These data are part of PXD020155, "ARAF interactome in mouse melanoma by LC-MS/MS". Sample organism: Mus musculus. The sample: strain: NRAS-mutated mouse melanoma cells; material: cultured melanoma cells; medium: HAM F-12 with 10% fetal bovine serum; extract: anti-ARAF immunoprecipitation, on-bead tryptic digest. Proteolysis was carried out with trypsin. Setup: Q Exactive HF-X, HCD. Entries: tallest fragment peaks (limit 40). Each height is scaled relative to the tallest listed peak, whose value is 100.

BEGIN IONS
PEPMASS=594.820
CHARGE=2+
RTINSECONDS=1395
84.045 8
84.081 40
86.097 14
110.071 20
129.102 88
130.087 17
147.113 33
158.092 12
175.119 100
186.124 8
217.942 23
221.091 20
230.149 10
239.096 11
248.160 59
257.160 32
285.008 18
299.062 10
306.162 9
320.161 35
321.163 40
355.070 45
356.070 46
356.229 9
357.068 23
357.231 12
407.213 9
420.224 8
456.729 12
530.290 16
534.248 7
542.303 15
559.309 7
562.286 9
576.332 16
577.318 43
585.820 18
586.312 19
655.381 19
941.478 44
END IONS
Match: SRNALLNGDTK
Confidence: 90%
Competing matches: none in contention
Modified residues: none; Formula: C48H85N17O18; Intensity explained: 39%; Cleavages seen: 4 of 10; Order not shown by the fragments: S1-L5, N7-D9
Explained peaks:
  84.081 immonium K-NH3
  86.097 immonium L/I
  129.102 y1-H2O
  130.087 y1-NH3
  147.113 y1
  230.149 y2-H2O
  248.160 y2
  534.248 y5
  542.303 b5
  585.820 precursor-H2O^2+
  586.312 precursor-NH3^2+
  655.381 b6
  941.478 b9